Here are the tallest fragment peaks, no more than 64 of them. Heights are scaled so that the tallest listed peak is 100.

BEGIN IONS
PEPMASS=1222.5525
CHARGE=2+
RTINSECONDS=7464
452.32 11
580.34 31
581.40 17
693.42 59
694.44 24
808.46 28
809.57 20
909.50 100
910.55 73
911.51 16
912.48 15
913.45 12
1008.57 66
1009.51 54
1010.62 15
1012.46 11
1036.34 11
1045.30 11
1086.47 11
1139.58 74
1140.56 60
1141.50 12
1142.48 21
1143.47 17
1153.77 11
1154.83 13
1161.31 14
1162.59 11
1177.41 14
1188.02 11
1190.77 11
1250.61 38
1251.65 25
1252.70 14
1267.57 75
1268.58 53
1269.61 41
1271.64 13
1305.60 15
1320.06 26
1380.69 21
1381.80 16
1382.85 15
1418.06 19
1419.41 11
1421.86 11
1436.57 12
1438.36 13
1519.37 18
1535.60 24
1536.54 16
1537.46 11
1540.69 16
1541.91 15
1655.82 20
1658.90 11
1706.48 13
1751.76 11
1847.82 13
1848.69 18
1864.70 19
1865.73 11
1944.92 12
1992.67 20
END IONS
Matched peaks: 452.32 = y4; 580.34 = y5 +Q; 693.42 = y6 +I; 808.46 = y7 +D; 909.50 = y8 +T; 1008.57 = y9 +V; 1139.58 = y10 +M; 1267.57 = y11 +Q; 1380.69 = y12 +I; 1540.69 = y13 +C(cam); 1655.82 = y14 +D; 1177.41 = b10; 1305.60 = b11 +Q; 1436.57 = b12 +M; 1535.60 = b13 +V; 1751.76 = b15 +TD; 1864.70 = b16 +I; 1992.67 = b17 +Q; 1250.61 = y11-NH3; 1419.41 = b12-NH3; 1036.34 = a9; 694.44 = y6 iso1; 910.55 = y8 iso1; 1140.56 = y10 iso1; 1251.65 = y11-NH3 iso1; 1268.58 = y11 iso1; 1381.80 = y12 iso1; 1536.54 = b13 iso1; 1865.73 = b16 iso1
Peptide matches:
1. DNGDVC(cam)QDC(cam)IQMVTDIQTAVR(+6)	99%
Mods: carbamidomethylation on C6, carbamidomethylation on C9 and a heavy SILAC label on R21 | Calculated monoisotopic mass: 2443.0873 Da | Order not fixed by the main ion series: D1-Q7, T18-R21

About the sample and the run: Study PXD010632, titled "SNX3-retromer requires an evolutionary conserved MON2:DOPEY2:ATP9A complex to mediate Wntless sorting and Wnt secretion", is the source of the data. Sample origin: Homo sapiens. SILAC-labelled (light/medium/heavy) RPE-1 cells lysed in NP40 buffer; GFP nanotrap immunoisolation; pooled beads eluted in LDS buffer; SDS-PAGE separation; LC-MS/MS on LTQ Orbitrap Velos. The sample: strain: RPE-1; material: cell lysate; extract: GFP nanotrap immunoprecipitation; silac channels: GFP (light), GFP-SNX3 (medium), GFP-SNX12 (heavy). The digesting enzyme was trypsin. These are CID spectra acquired on LTQ Orbitrap Velos. MS2 resolution: low (0.5 m/z tolerance).